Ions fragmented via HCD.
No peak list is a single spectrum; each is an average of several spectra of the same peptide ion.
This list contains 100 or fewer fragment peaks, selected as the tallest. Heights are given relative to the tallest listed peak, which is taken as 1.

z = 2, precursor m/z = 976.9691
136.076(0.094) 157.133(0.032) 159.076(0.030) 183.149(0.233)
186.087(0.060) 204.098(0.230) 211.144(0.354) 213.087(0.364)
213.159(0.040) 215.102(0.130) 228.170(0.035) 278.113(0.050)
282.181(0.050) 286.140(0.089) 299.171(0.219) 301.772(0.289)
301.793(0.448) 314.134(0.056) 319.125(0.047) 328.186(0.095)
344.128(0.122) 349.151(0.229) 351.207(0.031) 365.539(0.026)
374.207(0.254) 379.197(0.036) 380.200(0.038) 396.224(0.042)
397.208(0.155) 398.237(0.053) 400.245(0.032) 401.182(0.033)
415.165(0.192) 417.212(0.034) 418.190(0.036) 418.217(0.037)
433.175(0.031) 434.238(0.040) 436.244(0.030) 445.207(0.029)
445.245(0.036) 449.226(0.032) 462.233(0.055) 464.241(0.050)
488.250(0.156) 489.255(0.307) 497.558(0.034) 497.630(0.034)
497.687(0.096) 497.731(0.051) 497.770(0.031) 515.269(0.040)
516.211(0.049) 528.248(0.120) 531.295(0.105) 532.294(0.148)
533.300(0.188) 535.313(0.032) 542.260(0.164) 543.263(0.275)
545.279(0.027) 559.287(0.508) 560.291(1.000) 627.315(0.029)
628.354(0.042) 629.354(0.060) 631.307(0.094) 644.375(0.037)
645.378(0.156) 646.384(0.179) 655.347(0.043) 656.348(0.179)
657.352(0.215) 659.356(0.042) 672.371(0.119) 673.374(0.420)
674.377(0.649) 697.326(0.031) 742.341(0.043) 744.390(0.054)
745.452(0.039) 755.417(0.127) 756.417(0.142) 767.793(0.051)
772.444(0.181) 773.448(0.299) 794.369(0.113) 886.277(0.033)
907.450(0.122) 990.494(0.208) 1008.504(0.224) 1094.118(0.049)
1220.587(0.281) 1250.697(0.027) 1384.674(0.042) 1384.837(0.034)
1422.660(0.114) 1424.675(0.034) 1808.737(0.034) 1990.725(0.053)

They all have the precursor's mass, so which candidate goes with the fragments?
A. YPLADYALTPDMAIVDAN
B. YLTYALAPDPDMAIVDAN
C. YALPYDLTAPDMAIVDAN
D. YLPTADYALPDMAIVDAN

Answer: A (YPLADYALTPDMAIVDAN). Matched b and y ions per candidate: 10 for A, 7 for B, 8 for C and 8 for D.

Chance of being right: 99%
Identified fragments: imm. Y at 136.076; y2-H2O at 186.087; y2 at 204.098; internal-PLA at 282.181; internal-VDA at 286.140; internal-TPD at 314.134; y3 at 319.125; internal-IVD at 328.186; internal-PDM at 344.128; b3 at 374.207; internal-PLAD at 397.208; internal-PDMA at 415.165; y4 at 418.190; b4 at 445.245; internal-PDMAI at 528.248; b5-H2O at 542.260; internal-PDMAIV at 627.315; internal-PLADYA at 631.307; b7 at 794.369; b8 at 907.450; b9-H2O at 990.494; b9 at 1008.504; b11 at 1220.587; b13 at 1422.660